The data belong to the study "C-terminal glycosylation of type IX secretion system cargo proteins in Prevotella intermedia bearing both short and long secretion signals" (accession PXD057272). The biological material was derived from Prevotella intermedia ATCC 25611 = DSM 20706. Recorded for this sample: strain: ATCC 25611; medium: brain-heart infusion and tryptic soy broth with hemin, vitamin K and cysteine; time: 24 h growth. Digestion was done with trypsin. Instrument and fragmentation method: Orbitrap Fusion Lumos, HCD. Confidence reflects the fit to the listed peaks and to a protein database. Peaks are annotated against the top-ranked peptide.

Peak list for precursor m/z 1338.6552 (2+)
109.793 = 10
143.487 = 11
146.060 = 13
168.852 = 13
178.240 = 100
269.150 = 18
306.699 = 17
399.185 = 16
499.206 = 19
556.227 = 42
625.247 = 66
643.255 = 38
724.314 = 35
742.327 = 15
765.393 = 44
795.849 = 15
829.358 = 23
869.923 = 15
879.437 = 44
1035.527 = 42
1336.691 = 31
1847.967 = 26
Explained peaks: 765.393 (y6) | 879.437 (y7 +N) | 1035.527 (y9 +GV) | 1336.691 (y12 +STL) | 1847.967 (y17) | 269.150 (b2 +(+26.02)-IE) | 499.206 (b4 +DD) | 556.227 (b5 +G) | 643.255 (b6 +S) | 742.327 (b7 +V) | 829.358 (b8 +S) | 625.247 (b6-H2O) | 724.314 (b7-H2O) | 399.185 (PVSD internal)
Candidates, best first:
#1 (+26.02)-IEDDGSVSPVSDISTLGVNPNYLMK, 40%
Measured neutral mass: 2675.296 Da